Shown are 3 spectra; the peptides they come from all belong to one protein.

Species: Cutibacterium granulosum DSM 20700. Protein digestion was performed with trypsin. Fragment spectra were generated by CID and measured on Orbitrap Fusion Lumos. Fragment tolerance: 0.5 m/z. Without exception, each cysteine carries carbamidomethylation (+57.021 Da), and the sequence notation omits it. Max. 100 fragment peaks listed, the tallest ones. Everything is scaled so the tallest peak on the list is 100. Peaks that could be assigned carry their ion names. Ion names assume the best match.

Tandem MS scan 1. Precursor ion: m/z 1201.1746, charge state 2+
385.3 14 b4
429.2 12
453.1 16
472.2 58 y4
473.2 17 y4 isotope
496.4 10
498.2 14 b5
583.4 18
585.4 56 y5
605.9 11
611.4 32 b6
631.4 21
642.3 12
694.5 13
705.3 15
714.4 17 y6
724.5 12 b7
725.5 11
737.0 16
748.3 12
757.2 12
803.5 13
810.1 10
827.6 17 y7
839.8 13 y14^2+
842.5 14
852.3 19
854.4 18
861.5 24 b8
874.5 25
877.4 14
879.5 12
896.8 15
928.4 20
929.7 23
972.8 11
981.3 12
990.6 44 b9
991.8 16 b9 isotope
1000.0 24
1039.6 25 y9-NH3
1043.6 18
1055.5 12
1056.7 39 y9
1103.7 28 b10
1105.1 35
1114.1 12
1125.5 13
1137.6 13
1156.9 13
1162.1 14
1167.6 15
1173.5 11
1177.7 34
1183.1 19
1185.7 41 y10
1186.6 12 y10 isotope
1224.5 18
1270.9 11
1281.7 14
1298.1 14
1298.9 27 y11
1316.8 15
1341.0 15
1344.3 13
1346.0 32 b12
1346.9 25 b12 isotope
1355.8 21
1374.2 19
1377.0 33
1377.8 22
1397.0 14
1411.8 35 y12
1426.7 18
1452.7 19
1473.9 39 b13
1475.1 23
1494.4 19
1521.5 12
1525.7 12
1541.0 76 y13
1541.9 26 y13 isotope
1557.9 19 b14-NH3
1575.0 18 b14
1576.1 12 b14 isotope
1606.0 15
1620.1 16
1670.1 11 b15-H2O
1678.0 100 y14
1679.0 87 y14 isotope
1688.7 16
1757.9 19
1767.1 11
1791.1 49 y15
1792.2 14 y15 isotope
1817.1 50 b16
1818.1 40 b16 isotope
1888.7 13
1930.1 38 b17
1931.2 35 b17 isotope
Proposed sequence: GVEVLLLHELLEQTLELPEAR (confident, 99%)

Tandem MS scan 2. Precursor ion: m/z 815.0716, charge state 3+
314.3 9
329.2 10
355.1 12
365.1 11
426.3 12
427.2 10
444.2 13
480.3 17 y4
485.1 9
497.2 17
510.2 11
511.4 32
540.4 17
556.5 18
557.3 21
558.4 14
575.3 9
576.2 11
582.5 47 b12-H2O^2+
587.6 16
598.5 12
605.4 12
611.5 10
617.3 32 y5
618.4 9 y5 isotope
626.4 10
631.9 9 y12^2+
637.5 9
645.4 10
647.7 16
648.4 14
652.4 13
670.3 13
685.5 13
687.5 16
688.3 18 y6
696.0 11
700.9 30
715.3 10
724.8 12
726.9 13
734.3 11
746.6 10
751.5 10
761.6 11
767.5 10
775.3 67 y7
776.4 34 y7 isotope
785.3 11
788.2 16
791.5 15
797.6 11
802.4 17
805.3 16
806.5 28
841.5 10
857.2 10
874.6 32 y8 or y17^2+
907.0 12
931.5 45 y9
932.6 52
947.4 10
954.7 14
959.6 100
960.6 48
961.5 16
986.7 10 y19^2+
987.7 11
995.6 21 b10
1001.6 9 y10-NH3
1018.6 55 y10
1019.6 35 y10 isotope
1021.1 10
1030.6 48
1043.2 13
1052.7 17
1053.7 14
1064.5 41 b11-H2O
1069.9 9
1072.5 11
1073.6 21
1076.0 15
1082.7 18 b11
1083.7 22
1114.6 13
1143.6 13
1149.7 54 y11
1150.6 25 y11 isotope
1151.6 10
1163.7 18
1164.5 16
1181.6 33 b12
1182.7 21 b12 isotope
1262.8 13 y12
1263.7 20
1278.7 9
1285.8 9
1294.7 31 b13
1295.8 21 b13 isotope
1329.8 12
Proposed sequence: AAELSSHDLASVLMSGVSAHDFAK (confident, 99%)

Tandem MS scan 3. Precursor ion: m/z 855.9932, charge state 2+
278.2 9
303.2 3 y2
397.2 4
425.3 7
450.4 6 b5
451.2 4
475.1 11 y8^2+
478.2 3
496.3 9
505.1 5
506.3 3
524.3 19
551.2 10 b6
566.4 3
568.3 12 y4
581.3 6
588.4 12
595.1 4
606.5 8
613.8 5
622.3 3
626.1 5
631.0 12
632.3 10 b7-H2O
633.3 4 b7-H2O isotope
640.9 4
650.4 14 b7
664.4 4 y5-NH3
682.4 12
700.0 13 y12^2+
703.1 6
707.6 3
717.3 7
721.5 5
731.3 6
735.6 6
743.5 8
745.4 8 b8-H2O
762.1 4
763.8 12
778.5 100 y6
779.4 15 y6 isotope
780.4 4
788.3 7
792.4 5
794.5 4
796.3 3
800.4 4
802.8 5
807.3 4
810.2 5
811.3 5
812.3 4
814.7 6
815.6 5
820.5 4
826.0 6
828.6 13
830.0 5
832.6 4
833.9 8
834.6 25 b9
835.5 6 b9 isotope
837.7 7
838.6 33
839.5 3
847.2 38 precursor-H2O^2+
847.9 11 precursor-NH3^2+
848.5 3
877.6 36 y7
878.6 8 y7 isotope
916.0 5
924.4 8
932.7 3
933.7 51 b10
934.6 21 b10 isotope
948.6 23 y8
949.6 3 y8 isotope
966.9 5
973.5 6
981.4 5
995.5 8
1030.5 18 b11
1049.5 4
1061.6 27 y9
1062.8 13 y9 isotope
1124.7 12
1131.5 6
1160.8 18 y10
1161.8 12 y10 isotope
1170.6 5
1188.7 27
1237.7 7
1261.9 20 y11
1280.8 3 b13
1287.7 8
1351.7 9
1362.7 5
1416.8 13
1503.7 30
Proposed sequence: LGAAHTVLAVPIHQQR (confident, 99%)

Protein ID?
Arginine deiminase (arcA, U1EWG7).

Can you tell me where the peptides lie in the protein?
GVEVLLLHELLEQTLELPEAR (64-84), AAELSSHDLASVLMSGVSAHDFAK (109-132), LGAAHTVLAVPIHQQR (250-265).

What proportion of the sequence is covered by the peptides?
61 of the 406 residues, or 15%.